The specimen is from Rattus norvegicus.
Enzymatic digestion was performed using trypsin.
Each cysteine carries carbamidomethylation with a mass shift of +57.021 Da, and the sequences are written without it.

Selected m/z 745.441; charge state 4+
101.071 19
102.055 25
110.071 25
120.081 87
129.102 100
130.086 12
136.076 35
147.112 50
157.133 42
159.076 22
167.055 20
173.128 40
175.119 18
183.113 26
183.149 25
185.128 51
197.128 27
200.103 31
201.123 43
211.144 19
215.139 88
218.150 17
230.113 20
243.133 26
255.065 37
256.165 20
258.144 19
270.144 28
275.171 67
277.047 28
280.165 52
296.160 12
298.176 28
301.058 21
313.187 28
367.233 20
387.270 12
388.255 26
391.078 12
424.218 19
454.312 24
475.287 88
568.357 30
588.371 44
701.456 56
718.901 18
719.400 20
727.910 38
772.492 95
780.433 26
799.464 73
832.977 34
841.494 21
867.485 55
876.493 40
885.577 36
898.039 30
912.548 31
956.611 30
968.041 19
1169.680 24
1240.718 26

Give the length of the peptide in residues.
The peptide has 29 residues.

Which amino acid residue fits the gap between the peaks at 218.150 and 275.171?
Gap of 57.021 observed, consistent with residue mass 57.021 for glycine (G).

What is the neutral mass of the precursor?
Computed: 2977.735 Da. Method: (m/z − 1.00728) × 4.

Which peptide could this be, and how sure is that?
LALRNPDKNVVFSPLSISAALAILSLGAK (prob. 0.99)

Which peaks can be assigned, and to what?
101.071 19 ?
102.055 25 ?
110.071 25 ?
120.081 87 imm. F
129.102 100 y1-H2O
130.086 12 y1-NH3
136.076 35 ?
147.112 50 y1
157.133 42 a2
159.076 22 int SA
167.055 20 ?
173.128 40 ?
175.119 18 ?
183.113 26 ?
183.149 25 int PL-CO
185.128 51 b2
197.128 27 ?
200.103 31 ?
201.123 43 y2-NH3
211.144 19 int PL
215.139 88 ?
218.150 17 y2
230.113 20 int SAA
243.133 26 ?
255.065 37 ?
256.165 20 int AAL
258.144 19 y3-NH3
270.144 28 ?
275.171 67 y3
277.047 28 ?
280.165 52 int SPL-H2O
296.160 12 ?
298.176 28 int SPL
301.058 21 ?
313.187 28 int NVV
367.233 20 ?
387.270 12 ?
388.255 26 y4
391.078 12 ?
424.218 19 ?
454.312 24 b4
475.287 88 y5
568.357 30 b5
588.371 44 y6
701.456 56 y7
718.901 18 b13-H2O++
719.400 20 b13-NH3++
727.910 38 b13++
772.492 95 y8
780.433 26 b7
799.464 73 ?
832.977 34 b15++
841.494 21 ?
867.485 55 b16-H2O++
876.493 40 b16++
885.577 36 y9
898.039 30 ?
912.548 31 ?
956.611 30 y10
968.041 19 b18-NH3++
1169.680 24 ?
1240.718 26 ?

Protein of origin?
Serine protease inhibitor A3K (Serpina3k, P05545), residues 60 to 88; number of other genes with the same peptide: 1.

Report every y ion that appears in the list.
y1, y2, y3, y4, y5, y6, y7, y8, y9 and y10.

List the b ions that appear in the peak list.
b2, b4, b5, b7, b13, b15 and b16.

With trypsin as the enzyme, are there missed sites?
The enzyme failed to cut after R4 and K8, giving a count of 2.